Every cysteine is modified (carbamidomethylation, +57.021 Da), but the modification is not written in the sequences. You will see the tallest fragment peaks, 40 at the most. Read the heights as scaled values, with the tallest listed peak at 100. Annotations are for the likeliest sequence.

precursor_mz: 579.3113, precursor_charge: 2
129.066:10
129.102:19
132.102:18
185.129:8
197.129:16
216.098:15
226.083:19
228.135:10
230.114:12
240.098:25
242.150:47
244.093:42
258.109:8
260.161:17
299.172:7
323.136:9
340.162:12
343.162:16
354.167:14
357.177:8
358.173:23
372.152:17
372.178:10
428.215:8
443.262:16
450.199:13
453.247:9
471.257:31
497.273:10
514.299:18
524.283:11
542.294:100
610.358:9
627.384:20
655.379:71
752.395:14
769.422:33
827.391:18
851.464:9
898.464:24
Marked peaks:
mz,ion
132.102,y1
260.161,y2
358.173,b3
471.257,b4
542.294,b5
655.379,b6
769.422,b7
898.464,b8
242.150,y2-H2O
372.178,y3-NH3
340.162,b3-H2O
453.247,b4-H2O
524.283,b5-H2O
752.395,b7-NH3
443.262,a4
514.299,a5
627.384,a6
185.129,int(IA)
216.098,int(NE-CO)
226.083,int(NE-H2O)
228.135,int(IN)
230.114,int(EQ-CO)
240.098,int(EQ-H2O)
244.093,int(NE)
258.109,int(EQ)
299.172,int(AIN)
343.162,int(NDI)
357.177,int(INE)
372.152,int(NEQ)
428.215,int(AINE)
Possible identities: {"KNDIAINEQL": "almost certain"}
Chemical formula: C49H84N14O18
Error: -0.7 ppm
Explained intensity: 84%
Bond coverage: 7 of 9
From protein: 26S proteasome non-ATPase regulatory subunit 7 (rpn-8, O61792)
Position in protein: 136-145
Organism: Caenorhabditis elegans
Peptide ends: one end was not made by the enzyme
Stretches of unproven order: K1-D3

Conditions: In terms of species, the sample is from Caenorhabditis elegans. Conditions of this sample: strain: syp-4::ha(ie29); gfp::cosa-1(meIs8); genotype: HA-tagged SYP-4, GFP-tagged COSA-1; material: meiotic nuclei from germline; time: young adult (48 hours after L1); medium: peptone-enriched nematode growth medium with E. coli OP50; treatment: bait: anti-HA antibody (SYP-4::HA); extract: anti-HA immunoprecipitation, in-gel digestion. Enzyme used for proteolysis: chymotrypsin.